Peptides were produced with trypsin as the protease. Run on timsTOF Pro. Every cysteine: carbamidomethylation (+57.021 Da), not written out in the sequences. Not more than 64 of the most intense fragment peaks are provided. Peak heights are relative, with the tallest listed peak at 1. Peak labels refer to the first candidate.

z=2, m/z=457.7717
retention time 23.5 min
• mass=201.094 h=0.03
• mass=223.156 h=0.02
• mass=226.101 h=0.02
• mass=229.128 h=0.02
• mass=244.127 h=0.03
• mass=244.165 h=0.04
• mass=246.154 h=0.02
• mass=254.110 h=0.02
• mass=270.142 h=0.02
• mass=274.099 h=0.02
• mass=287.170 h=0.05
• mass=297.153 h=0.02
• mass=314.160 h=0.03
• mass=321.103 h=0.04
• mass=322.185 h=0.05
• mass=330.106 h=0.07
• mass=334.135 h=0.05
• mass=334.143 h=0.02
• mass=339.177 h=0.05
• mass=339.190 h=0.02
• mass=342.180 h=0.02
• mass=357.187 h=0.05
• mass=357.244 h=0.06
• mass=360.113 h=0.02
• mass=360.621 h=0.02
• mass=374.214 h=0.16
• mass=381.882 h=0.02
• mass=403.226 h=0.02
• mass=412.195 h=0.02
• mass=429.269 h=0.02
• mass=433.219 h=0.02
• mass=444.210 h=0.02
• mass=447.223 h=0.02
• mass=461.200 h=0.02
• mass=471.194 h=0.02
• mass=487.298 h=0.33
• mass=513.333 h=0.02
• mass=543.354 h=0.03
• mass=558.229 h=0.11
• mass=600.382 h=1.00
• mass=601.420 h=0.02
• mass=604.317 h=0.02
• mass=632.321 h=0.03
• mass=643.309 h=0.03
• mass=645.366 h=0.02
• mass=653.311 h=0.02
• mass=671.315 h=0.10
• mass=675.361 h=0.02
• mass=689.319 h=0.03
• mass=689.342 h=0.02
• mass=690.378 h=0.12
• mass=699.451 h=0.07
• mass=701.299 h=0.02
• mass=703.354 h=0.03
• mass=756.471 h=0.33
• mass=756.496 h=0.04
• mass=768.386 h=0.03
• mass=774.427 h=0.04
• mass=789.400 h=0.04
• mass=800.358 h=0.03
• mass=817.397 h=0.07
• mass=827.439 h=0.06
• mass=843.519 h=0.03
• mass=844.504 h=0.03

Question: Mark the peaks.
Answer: 246.154 -> y2+; 374.214 -> y3+; 487.298 -> y4+; 600.382 -> y5+; 699.451 -> y6+; 756.471 -> y7+; 229.128 -> y2-NH3+; 357.187 -> y3-NH3+; 297.153 -> b4-H2O+; 244.127 -> internal-SGV

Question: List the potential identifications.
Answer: ASGVLIQAR
How sure: 99%

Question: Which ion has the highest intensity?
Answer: m/z 600.382 is due to y5+, that is, the last 5 residues (LIQAR), charge 1+.

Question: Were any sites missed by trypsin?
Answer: Zero.

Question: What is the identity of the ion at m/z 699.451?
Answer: The m/z 699.451 peak is y6+, meaning the last 6 residues (VLIQAR), charge 1+.

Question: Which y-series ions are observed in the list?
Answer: y2, y3, y4, y5, y6 and y7.